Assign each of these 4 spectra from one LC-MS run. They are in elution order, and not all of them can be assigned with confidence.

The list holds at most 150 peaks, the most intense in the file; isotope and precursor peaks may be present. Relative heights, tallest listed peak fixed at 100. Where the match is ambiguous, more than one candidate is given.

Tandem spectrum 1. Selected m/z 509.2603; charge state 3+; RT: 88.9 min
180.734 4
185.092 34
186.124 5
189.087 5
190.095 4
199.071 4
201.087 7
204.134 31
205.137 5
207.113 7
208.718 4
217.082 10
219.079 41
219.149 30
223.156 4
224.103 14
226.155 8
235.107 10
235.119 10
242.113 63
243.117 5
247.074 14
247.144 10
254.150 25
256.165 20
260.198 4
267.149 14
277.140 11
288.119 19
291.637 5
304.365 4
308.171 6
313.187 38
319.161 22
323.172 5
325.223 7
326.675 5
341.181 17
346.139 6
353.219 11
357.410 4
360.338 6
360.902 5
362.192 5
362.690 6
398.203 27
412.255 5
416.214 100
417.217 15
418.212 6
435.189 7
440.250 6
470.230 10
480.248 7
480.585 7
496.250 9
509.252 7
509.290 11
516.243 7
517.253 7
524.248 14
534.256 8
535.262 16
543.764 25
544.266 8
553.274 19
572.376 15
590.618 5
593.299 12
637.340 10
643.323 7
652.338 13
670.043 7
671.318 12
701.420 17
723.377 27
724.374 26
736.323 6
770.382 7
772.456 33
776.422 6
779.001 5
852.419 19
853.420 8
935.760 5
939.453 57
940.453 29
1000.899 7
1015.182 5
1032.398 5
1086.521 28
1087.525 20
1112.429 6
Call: SPGVVFSEAVHPN[+0.9840]GK (99%)
PTMs: deamidation on N13 | Precursor mass error: +1.2 ppm | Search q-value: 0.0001 | Protein match: DNA-directed RNA polymerase subunit beta (rpoB, Q8KG15)
Fragment ions:
185.092 b2
186.124 y2-H2O
189.087 int. SE-CO
199.071 int. SE-H2O
201.087 int. EA
204.134 y2
205.137 y2 isotope
207.113 int. FS-CO
217.082 int. SE
219.149 int. VF-CO
224.103 b3-H2O
235.107 int. FS
235.119 int. HP
242.113 b3
243.117 b3 isotope
247.144 int. VF
254.150 int. PGV
256.165 int. GVV
277.140 y5²⁺
288.119 int. SEA
308.171 int. AVH
313.187 a4
319.161 y3
323.172 b4-H2O
326.675 y6²⁺
341.181 b4
353.219 int. PGVV
362.192 y7²⁺
398.203 y4-H2O
412.255 a5
416.214 y4
417.217 y4 isotope
435.189 int. FSEA
440.250 b5
470.230 y9²⁺
480.248 y14³⁺
480.585 y14³⁺ isotope
543.764 y10²⁺
544.266 y10²⁺ isotope
553.274 y5
593.299 y11²⁺
652.338 y6
723.377 y7
724.374 y7 isotope
852.419 y8
853.420 y8 isotope
939.453 y9
940.453 y9 isotope
1086.521 y10
1087.525 y10 isotope

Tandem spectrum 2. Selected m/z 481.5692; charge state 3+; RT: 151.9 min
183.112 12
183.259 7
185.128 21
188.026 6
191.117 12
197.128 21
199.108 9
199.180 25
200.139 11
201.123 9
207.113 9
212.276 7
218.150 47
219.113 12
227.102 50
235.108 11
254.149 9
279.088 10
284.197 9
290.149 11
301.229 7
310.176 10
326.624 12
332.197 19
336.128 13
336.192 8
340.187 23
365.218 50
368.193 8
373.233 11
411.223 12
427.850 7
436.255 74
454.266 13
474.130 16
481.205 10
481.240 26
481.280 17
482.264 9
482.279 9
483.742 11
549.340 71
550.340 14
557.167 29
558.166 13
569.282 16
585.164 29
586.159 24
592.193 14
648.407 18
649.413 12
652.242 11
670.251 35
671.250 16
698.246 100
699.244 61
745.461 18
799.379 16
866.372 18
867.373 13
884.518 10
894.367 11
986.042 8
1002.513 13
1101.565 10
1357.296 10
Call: AAYPEIPVIAFAK plus an iron(III) ion in place of three protons (+52.911 Da), site not determined (90%)
Protein match: Uroporphyrinogen decarboxylase (hemE, Q8KAW2)
Fragment ions:
183.112 y3²⁺
185.128 int. IA
191.117 int. AF-CO
197.128 int. PV
200.139 y2-H2O
201.123 y2-NH3
207.113 int. AY-CO
218.150 y2
219.113 int. AF
235.108 int. AY
284.197 int. VIA
290.149 int. AFA
332.197 int. IAF
365.218 y3
373.233 y7²⁺
436.255 y4
549.340 y5
550.340 y5 isotope
569.282 y10²⁺
648.407 y6
649.413 y6 isotope
745.461 y7

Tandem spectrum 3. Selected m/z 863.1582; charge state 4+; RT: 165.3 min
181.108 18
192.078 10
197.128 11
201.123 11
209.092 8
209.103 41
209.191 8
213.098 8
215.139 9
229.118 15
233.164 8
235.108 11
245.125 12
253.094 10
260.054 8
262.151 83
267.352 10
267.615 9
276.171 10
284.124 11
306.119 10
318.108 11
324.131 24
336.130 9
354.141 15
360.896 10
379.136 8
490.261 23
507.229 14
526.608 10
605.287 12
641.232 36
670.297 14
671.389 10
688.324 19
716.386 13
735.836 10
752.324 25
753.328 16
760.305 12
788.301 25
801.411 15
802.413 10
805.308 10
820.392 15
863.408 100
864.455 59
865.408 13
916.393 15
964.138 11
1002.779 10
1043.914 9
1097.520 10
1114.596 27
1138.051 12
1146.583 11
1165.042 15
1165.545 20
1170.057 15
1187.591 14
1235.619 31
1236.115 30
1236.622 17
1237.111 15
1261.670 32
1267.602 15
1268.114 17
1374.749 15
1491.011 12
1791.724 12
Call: HADW[+15.9949]DFKPVSEIGRPFTEAEQQIM[+15.9949]DIDSR (40%)
Fragment ions:
181.108 a2
197.128 int. PV
201.123 int. DI-CO
209.103 b2
229.118 int. DI
245.125 y2-NH3
262.151 y2
276.171 int. FK
306.119 b3-H2O
318.108 int. DW[+15.9949]
324.131 b3
490.261 y4
507.229 b8²⁺
605.287 y5
641.232 b5
688.324 y6-CH4SO
752.324 y6
753.328 y6 isotope
760.305 a6
788.301 b6
801.411 y7-CH4SO
802.413 y7-CH4SO isotope
865.408 y7
916.393 b7
1165.042 b20²⁺
1165.545 b20²⁺ isotope
1235.619 y22-CH4SO²⁺
1236.115 y22-CH4SO²⁺ isotope
1236.622 y22-CH4SO²⁺ 2nd isotope
1267.602 y22²⁺
1268.114 y22²⁺ isotope

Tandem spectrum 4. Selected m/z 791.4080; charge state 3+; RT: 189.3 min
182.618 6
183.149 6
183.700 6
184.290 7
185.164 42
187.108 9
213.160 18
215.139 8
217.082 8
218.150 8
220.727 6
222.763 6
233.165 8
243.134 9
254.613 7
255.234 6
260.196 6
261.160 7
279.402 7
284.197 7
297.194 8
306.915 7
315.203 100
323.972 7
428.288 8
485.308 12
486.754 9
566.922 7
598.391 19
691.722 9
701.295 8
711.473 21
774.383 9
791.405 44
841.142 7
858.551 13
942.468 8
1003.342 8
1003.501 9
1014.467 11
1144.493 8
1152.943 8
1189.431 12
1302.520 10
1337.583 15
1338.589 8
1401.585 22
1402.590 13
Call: VLEFM[+15.9949]QEVEEELFLLGIPAK with a sodium ion in place of a proton (+21.982 Da) (unlocalised) (90%)
Protein match: Glutamine synthetase (glnA, Q8KCK4)
Fragment ions:
185.164 a2
213.160 b2
215.139 int. LE-CO
218.150 y2
233.165 int. LF-CO
243.134 int. LE
261.160 int. LF
284.197 int. LLG
297.194 y3-H2O
315.203 y3
428.288 y4
485.308 y5
598.391 y6
711.473 y7
791.405 precursor³⁺
858.551 y8
942.468 y16²⁺
1014.467 b8
1337.583 b11-CH4SO
1338.589 b11-CH4SO isotope
1401.585 b11
1402.590 b11 isotope

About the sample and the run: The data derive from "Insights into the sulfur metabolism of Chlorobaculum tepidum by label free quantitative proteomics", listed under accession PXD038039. organism=Chlorobaculum tepidum TLS. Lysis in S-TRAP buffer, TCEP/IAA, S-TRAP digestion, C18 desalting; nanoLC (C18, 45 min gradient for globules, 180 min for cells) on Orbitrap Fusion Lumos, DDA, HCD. Sample details: material: whole cell lysate; time: 20 hours post incubation. The proteins were cleaved with trypsin. Ion dissociation was performed by HCD.